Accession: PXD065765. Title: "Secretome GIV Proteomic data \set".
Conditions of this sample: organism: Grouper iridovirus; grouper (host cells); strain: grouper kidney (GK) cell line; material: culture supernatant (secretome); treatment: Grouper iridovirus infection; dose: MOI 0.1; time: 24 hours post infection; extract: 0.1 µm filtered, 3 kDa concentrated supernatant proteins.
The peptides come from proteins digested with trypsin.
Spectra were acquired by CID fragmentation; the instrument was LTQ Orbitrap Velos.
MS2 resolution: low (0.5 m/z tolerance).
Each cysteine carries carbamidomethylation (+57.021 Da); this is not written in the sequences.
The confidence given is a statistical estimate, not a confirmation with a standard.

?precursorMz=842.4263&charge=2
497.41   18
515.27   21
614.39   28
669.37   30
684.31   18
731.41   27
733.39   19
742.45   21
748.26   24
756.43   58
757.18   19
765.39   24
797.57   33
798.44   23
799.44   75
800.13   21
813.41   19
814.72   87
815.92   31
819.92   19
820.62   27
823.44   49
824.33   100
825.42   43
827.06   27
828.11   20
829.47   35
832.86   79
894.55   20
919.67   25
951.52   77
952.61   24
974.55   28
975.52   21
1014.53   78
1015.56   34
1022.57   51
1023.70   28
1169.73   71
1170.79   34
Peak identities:
| m/z | ion |
|---|---|
| 951.52 | y8 |
| 1169.73 | y10 |
| 756.43 | y13^2 |
| 1022.57 | y9 |
| 1170.79 | y10 isotope |
| 1023.70 | y9 isotope |
| 731.41 | y6 |
| 952.61 | y8 isotope |
| 515.27 | b5 |
| 894.55 | y7 |
| 733.39 | b7 |
| 497.41 | y4-H2O or b5-H2O |
Interpretation: DGQTLFAGYTDNLIR
P(correct): 99%
Modifications: none | Monoisotopic mass: 1682.8264 Da | Error: +6.9 ppm | Matched intensity: 30% | Bonds covered: 6 of 14 | Peptide ends: one end was not made by the enzyme